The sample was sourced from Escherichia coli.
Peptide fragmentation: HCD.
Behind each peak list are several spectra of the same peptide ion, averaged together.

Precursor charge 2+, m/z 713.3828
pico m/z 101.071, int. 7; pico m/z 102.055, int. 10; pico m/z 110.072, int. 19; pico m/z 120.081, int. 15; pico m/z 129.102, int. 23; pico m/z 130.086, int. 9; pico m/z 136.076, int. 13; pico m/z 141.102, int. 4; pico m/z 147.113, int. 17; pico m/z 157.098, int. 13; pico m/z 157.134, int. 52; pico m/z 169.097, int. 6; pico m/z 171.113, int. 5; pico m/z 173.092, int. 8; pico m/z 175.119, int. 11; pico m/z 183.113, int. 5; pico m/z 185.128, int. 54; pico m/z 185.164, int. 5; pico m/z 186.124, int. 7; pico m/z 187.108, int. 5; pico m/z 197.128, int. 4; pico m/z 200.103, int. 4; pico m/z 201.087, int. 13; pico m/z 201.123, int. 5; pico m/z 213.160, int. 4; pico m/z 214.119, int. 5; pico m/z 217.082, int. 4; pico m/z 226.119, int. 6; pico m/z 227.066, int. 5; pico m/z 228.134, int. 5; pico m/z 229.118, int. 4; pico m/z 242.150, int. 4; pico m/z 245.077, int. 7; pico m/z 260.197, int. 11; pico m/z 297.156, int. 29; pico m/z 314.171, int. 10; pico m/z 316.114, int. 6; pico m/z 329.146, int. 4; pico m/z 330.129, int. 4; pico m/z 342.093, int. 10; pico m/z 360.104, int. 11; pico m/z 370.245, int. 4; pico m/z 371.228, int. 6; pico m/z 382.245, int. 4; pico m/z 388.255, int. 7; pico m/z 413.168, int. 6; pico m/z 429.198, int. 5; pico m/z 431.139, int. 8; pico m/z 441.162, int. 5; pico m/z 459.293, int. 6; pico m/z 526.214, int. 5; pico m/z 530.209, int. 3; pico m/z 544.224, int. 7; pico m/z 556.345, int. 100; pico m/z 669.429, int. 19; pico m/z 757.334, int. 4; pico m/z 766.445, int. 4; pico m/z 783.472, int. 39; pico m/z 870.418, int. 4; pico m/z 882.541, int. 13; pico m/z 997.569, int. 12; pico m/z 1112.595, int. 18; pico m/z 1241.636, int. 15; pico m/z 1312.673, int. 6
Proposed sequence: LAEDDVNLPAQLK - very strong, 99%
Modified residues: none
Calculated mass: 1424.7511 Da
Bond coverage: 12 of 12
Organism: Escherichia coli
Assigned peaks:
- y5, 556.345
- b2, 185.128
- a2, 157.134
- y7, 783.472
- internal-PAQ, 297.156
- y1-H2O, 129.102
- y6, 669.429
- y10, 1112.595
- y1, 147.113
- y11, 1241.636
- internal-AE, 201.087
- y8, 882.541
- y9, 997.569
- y2, 260.197
- internal-EDD, 360.104
- internal-EDD-H2O, 342.093
- b3, 314.171
- imm(E), 102.055
- y1-NH3, 130.086
- internal-AEDD, 431.139
- internal-AE-CO, 173.092
- b5, 544.224
- y3, 388.255
- imm(Q), 101.071
- internal-VN-CO, 186.124
- internal-ED, 245.077
- y12, 1312.673
- internal-PA, 169.097
- y4, 459.293
- internal-AED, 316.114
- y3-NH3, 371.228
- b5-H2O, 526.214
- b4, 429.198
- internal-NL, 228.134
- internal-ED-H2O, 227.066
- internal-VN, 214.119
- b7, 757.334
- internal-PA-CO, 141.102
- y7-NH3, 766.445
- y3-H2O, 370.245
- internal-DDV, 330.129
- internal-ED-CO, 217.082
- b8, 870.418
- internal-DVN, 329.146
- internal-AQ, 200.103
- internal-QL, 242.150